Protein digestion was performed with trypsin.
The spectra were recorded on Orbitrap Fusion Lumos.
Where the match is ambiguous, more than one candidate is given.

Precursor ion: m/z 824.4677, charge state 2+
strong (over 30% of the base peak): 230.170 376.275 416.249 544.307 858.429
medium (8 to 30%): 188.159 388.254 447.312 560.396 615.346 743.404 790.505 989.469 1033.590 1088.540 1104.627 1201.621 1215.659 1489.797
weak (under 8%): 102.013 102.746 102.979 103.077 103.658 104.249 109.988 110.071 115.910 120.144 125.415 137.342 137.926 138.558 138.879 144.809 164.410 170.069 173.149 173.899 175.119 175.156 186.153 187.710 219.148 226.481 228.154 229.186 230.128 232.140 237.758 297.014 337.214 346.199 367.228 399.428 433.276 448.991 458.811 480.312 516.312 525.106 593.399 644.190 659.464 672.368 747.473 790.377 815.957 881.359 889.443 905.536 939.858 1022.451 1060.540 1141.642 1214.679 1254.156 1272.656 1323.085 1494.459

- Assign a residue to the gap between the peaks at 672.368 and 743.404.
  The residue matching the gap of 71.036 is alanine (A), residue mass 71.037.

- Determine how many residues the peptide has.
  The peptide is 11 residues long.

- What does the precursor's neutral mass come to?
  Applying (m/z − 1.00728) × 2 yields 1646.921 Da.

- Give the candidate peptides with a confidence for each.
  (tmt)-WQAGADMVLAK(tmt) (prob. 99%)

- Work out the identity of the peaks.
  376.275 y1, 447.312 y2, 560.396 y3, 659.464 y4, 790.505 y5, 905.536 y6, 1033.590 y8, 1104.627 y9, 416.249 b1, 544.307 b2, 615.346 b3, 672.368 b4, 743.404 b5, 858.429 b6, 989.469 b7, 1088.540 b8, 1201.621 b9, 1272.656 b10, 1214.679 y10-H2O, 1215.659 y10-NH3, 388.254 a1, 516.312 a2, 1060.540 a8, 815.957 precursor-NH3²⁺, 230.170 whole tag

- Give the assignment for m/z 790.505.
  Ion y5 is the peak at m/z 790.505: the last 5 residues (MVLAK), charge 1+.

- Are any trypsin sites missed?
  Count: 0.